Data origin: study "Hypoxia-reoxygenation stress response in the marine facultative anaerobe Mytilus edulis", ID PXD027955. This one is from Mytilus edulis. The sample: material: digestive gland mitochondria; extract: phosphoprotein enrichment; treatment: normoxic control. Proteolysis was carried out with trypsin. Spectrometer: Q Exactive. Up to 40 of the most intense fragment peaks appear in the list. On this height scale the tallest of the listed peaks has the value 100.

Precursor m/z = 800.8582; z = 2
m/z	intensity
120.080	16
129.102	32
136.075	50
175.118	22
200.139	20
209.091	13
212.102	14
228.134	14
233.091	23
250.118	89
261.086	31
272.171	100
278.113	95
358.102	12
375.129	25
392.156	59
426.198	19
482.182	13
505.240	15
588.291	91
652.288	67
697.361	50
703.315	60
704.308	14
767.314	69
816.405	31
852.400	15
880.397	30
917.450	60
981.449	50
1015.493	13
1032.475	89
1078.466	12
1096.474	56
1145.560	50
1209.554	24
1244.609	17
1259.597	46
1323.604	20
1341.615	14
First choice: NYNLDTIDGLM[Oxidation]C[Carbamidomethyl]R
Match probability: 0.99
Calculated monoisotopic mass: 1599.7021 Da
Precursor error: -0.2 ppm
Matched intensity: 77%
Cleavages seen: 9 of 12
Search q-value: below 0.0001
Protein: Fe-S oxidoreductase (MEDL_30065, A0A8S3SE58)
Residues: 284-296
Neutral mass: 1599.702 Da
Stretches of unproven order: N1-Y2, G9-L10, M11-C12
Peak identities: 175.118 (y1); 482.182 (y3); 652.288 (y5); 767.314 (y6); 880.397 (y7); 981.449 (y8); 1096.474 (y9); 1209.554 (y10); 1323.604 (y11); 278.113 (b2); 392.156 (b3); 505.240 (b4); 588.291 (y5-CH4SO); 703.315 (y6-CH4SO); 816.405 (y7-CH4SO); 917.450 (y8-CH4SO); 1032.475 (y9-CH4SO); 1078.466 (y9-H2O); 1145.560 (y10-CH4SO); 1259.597 (y11-CH4SO); 261.086 (b2-NH3); 375.129 (b3-NH3); 250.118 (a2); 200.139 (internal NL-CO); 228.134 (internal NL); 136.075 (imm Y)